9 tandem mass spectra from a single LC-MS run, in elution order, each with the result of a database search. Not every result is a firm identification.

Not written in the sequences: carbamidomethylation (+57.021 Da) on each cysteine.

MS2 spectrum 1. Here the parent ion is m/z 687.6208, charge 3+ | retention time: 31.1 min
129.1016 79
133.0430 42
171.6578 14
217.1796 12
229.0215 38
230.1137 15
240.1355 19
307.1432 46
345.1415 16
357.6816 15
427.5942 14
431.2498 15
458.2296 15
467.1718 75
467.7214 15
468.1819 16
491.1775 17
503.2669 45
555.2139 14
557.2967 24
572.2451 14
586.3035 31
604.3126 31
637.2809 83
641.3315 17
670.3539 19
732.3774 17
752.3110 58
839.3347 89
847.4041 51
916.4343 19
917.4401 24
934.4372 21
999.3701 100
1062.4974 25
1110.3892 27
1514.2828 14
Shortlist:
1) KCTLTQDSQCSDGLCCK (confident)
Error: -1.2 ppm | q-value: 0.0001
Peak identities:
mz,ion
129.1016,y1-H2O
133.0430,immonium C(cam)
230.1137,internal TQ
307.1432,y2
345.1415,internal TQD
357.6816,b6-H2O++
458.2296,internal LTQD
467.1718,y3
467.7214,b8++
491.1775,y8-H2O++
503.2669,b4
555.2139,y9-H2O++
586.3035,b5-H2O
604.3126,b5
637.2809,y5
732.3774,b6
752.3110,y6
839.3347,y7
847.4041,b7
916.4343,b8-H2O
934.4372,b8
999.3701,y8
1062.4974,b9
1110.3892,y9-NH3

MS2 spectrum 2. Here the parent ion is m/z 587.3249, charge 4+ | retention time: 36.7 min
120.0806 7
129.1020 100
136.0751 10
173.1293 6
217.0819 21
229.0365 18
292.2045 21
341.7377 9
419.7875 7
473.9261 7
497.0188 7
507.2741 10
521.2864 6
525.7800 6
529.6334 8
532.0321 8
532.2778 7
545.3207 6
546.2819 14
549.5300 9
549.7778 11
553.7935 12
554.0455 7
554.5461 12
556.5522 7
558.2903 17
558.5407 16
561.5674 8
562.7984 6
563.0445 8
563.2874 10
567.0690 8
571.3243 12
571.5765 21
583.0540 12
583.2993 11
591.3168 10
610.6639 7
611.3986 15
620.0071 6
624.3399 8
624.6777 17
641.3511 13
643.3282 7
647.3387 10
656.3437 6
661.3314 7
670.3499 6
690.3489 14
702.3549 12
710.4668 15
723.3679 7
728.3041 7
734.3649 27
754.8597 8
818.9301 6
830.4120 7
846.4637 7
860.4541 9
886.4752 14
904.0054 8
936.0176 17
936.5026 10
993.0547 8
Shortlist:
1) KRNIVVKTVEM(+15.99)RDGEVIKES (probable)
Error: -1.4 ppm | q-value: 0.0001
Peak identities:
mz,ion
217.0819,y2-H2O
419.7875,b7++
546.2819,y14+++
571.3243,p-CH4SO++++
571.5765,p-CH4SO++++ iso1
591.3168,b15+++
611.3986,b5
624.3399,b16+++
624.6777,b16+++ iso1
710.4668,b6
754.8597,y13++
818.9301,y14++
886.4752,b15++
936.0176,b16++

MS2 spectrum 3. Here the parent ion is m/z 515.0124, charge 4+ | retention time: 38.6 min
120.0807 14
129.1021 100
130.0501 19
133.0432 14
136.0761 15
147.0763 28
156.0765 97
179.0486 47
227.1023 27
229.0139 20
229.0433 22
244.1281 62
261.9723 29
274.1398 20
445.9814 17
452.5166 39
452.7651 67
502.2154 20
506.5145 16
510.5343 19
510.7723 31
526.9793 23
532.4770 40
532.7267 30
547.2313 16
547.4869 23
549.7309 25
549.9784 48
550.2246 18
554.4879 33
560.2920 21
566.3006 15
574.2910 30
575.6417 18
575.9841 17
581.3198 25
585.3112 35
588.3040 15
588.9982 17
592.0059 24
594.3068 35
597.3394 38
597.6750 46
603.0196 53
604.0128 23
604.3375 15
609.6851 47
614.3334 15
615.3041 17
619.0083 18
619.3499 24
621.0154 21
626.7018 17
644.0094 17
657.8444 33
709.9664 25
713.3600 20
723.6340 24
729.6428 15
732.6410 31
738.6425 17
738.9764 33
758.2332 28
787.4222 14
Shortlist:
1) KEEDLQSTKEERFPAIH (probable)
Error: -1.0 ppm | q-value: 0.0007
Peak identities:
mz,ion
120.0807,immonium F
156.0765,y1
502.2154,b4
614.3334,y10++
615.3041,b5
657.8444,y11++
713.3600,y12-NH3++

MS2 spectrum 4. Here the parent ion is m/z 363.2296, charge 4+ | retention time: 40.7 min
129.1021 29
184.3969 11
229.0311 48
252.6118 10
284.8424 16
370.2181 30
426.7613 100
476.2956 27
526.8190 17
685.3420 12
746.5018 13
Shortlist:
1) KIGVTVLSRIHAR (probable)
Error: -3.2 ppm | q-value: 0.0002
Peak identities:
mz,ion
284.8424,y7+++
370.2181,y6++
426.7613,y7++
476.2956,y8++
526.8190,y9++

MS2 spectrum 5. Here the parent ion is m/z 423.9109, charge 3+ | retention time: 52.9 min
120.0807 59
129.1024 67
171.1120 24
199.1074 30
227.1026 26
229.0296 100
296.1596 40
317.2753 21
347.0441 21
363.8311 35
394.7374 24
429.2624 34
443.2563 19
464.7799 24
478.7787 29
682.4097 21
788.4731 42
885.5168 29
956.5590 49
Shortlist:
1) KDGKVIFPAPTP (probable)
Error: -1.6 ppm | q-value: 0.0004
Peak identities:
mz,ion
120.0807,immonium F
199.1074,y2-H2O
227.1026,b2-NH3
296.1596,y3-H2O
394.7374,b7++
443.2563,b8++
478.7787,b9++
788.4731,b7
885.5168,b8
956.5590,b9

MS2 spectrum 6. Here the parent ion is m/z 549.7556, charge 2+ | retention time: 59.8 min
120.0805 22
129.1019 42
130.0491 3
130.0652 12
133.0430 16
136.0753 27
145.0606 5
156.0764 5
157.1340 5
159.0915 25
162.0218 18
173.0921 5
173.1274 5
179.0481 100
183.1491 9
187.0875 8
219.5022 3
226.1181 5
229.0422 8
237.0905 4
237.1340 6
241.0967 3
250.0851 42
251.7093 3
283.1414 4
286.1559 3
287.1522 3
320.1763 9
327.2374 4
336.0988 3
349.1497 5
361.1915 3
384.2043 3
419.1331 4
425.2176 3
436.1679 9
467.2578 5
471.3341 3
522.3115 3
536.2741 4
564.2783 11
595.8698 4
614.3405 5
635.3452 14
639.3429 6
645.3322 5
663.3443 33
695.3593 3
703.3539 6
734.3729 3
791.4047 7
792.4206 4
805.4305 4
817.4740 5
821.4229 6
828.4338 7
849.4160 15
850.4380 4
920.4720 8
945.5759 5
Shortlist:
1) KSSGGFVWAC (probable)
Error: +0.2 ppm | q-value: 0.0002
Peak identities:
mz,ion
120.0805,immonium F
133.0430,immonium C(cam)
145.0606,internal SG
159.0915,immonium W
179.0481,y1
250.0851,y2
286.1559,internal VW
349.1497,internal SGGF
425.2176,b8++
436.1679,y3
564.2783,b6
645.3322,b7-H2O
663.3443,b7
849.4160,b8
920.4720,b9

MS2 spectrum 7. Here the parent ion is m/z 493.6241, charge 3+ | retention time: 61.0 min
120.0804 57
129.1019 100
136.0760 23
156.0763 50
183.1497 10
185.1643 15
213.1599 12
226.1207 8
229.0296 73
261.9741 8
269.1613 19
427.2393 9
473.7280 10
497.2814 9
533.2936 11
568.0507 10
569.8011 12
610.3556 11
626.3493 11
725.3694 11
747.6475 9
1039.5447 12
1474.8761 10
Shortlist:
1) KVLVADKDLLDLH (confident)
Error: +0.0 ppm | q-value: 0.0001
Peak identities:
mz,ion
156.0763,y1
269.1613,y2
427.2393,y7++
497.2814,y4
569.8011,y10++
610.3556,y5
626.3493,y11++
725.3694,y6
1039.5447,y9

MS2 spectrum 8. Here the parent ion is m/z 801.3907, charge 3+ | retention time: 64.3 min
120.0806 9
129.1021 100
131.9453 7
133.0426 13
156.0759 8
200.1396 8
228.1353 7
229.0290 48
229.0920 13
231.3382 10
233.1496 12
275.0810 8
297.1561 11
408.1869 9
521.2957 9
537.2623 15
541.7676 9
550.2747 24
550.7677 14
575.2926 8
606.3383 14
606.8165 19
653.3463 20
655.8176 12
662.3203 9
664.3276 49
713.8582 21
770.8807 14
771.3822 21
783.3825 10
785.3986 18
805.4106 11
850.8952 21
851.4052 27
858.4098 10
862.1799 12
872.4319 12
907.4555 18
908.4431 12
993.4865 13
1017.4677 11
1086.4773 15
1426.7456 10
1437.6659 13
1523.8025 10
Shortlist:
1) KLEGGKGDQADLDVNCLQNNLT (probable)
Error: -1.7 ppm | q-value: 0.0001
Peak identities:
mz,ion
133.0426,immonium C(cam)
233.1496,y2
541.7676,b11-NH3++
550.2747,b11++
606.8165,b12++
655.8176,b13-NH3++
664.3276,b13++
713.8582,b14++
770.8807,b15++
771.3822,b15++ iso1
850.8952,b16++
907.4555,b17++
1426.7456,b14

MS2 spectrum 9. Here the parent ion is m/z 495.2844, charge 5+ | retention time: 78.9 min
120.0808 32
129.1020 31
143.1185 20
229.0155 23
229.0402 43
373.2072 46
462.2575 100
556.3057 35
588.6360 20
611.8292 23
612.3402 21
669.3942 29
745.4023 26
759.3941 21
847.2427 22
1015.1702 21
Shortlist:
1) KINEAIVAVQAIIADPKTDHRLG (possible)
Peak identities:
mz,ion
462.2575,y8++
556.3057,b5
611.8292,y11++
669.3942,b6
759.3941,y14-NH3++

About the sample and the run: The sample was taken from Homo sapiens. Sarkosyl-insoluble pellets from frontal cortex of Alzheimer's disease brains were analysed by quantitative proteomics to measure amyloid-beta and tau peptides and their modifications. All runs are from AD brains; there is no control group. Conditions of this sample: material: frontal cortex; clinical group: Alzheimer's disease. The proteins were cleaved with Lys-N. Fragmentation by HCD; spectra measured on Orbitrap Eclipse.